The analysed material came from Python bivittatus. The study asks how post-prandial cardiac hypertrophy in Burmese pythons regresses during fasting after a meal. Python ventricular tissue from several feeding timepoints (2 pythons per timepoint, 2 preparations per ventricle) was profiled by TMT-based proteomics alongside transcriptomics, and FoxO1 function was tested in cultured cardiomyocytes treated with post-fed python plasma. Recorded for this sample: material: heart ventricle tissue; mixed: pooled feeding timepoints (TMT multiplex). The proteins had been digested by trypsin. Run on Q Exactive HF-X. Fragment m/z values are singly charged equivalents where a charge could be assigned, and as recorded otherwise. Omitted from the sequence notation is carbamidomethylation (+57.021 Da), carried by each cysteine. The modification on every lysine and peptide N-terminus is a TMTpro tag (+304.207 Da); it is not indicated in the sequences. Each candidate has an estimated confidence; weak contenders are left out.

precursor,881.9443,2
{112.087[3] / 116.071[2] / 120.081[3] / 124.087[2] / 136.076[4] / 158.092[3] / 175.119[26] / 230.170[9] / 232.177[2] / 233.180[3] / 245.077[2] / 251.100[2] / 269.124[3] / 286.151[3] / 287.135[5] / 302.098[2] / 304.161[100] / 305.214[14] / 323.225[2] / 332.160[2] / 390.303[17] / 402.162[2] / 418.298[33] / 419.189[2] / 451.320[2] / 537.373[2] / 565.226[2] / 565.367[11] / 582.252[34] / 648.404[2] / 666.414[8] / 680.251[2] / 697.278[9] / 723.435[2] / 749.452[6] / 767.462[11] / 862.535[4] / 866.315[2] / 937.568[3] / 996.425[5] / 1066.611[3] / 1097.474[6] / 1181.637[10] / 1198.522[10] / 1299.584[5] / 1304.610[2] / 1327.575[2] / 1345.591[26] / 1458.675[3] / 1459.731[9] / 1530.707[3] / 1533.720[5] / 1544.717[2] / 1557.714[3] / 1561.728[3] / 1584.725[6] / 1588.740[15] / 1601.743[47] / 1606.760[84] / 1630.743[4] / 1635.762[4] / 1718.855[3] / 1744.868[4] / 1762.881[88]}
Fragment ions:
y1	175.119
y2	304.161
y3	419.189
y4	582.252
y5	697.278
y8	996.425
y9	1097.474
y10	1198.522
y11	1345.591
b1	418.298
b2	565.367
b3	666.414
b4	767.462
b6	937.568
b7	1066.611
b8	1181.637
b10	1459.731
y1-NH3	158.092
y2-H2O	286.151
y2-NH3	287.135
y3-NH3	402.162
y4-NH3	565.226
y5-NH3	680.251
y7-NH3	866.315
y11-H2O	1327.575
b3-H2O	648.404
b4-H2O	749.452
b5-H2O	862.535
a1	390.303
a2	537.373
parent	1762.881
int ED	245.077
int GED	302.098
R-NH3 immonium	112.087
F immonium	120.081
Y immonium	136.076
cleaved tag	305.214
Potential peptides:
1. IFTTIGEDYDER [99%]
Chemical formula: C72[13C]7H120N16[15N]2O27; Theoretical neutral mass: 1761.8746 Da; Error: -0.3 ppm; Protein: Prohibitin (PHB, A0A9F2Q4K0); Protein positions: 106-117; Taxon: Python bivittatus; Precursor neutral mass: 1761.874 Da